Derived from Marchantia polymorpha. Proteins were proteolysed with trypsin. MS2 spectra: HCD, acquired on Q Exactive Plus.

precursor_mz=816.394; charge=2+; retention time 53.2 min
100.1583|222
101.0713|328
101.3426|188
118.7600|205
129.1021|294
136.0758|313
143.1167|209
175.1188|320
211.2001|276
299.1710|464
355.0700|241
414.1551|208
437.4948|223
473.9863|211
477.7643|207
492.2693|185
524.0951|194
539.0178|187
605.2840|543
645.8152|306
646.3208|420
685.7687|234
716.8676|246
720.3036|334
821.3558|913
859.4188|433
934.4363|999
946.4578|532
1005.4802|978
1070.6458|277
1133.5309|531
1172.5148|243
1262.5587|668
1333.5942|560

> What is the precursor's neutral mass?
Evaluating 2 × (m/z − 1.00728) gives 1630.773 Da.

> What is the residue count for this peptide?
Number of residues: 15.

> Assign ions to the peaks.
175.1188 is y1, 605.2840 is y5, 720.3036 is y6, 821.3558 is y7, 934.4363 is y8, 1005.4802 is y9, 1133.5309 is y10, 1262.5587 is y11, 1333.5942 is y12, 299.1710 is b3, 143.1167 is a2, 101.0713 is immonium Q

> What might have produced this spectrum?
- IGQAEQALTDAQAC[Carbamidomethyl]R - 99%

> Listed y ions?
y1, y5, y6, y7, y8, y9, y10, y11 and y12.

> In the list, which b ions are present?
b3.

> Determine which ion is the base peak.
At m/z 934.4363 the ion is y8, which denotes the last 8 residues (LTDAQACR), charge 1+.

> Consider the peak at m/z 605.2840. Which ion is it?
mz=605.2840; ion=y5; description=the last 5 residues (AQACR), charge 1+